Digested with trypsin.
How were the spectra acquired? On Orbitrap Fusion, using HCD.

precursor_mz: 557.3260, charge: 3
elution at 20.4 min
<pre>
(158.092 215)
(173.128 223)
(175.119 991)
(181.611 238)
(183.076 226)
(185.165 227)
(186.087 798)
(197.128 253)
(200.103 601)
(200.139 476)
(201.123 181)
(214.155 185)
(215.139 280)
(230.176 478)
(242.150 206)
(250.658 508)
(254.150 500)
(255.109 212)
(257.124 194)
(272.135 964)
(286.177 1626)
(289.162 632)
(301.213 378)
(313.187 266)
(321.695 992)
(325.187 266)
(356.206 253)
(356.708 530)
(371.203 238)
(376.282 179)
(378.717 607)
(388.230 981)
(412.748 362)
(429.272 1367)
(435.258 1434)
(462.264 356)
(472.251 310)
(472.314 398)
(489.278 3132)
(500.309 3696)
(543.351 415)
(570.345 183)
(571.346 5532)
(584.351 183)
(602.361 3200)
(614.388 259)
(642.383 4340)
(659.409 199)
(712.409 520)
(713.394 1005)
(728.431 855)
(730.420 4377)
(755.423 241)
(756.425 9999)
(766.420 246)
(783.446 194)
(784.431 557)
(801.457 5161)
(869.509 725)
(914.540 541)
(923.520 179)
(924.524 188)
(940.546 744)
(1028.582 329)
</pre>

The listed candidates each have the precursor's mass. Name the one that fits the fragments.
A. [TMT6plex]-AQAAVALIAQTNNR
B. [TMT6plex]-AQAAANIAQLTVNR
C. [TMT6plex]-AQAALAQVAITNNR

Option B, [TMT6plex]-AQAAANIAQLTVNR. Totals of matched b and y ions: 5 for A, 14 for B and 5 for C.

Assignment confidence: confident
Fragment ions: y1 (175.119), y2 (289.162), y3 (388.230), y4 (489.278), y5 (602.361), y6 (730.420), y7 (801.457), y8 (914.540), y9 (1028.582), b4 (571.346), b5 (642.383), b6 (756.425), b7 (869.509), b8 (940.546), y1-NH3 (158.092), y2-NH3 (272.135), y3-NH3 (371.203), y4-NH3 (472.251), y5-H2O (584.351), y6-H2O (712.409), y6-NH3 (713.394), y6-H2O++ (356.708), y7-H2O (783.446), y7-NH3 (784.431), b8-NH3 (923.520), internal TV-CO (173.128), internal AN (186.087), internal LT-H2O (197.128), internal QA (200.103), internal TV (201.123), internal QL-CO (214.155), internal LT (215.139), internal QL (242.150), internal AAN (257.124), internal IAQ (313.187), b8-NH3 M+1 (924.524)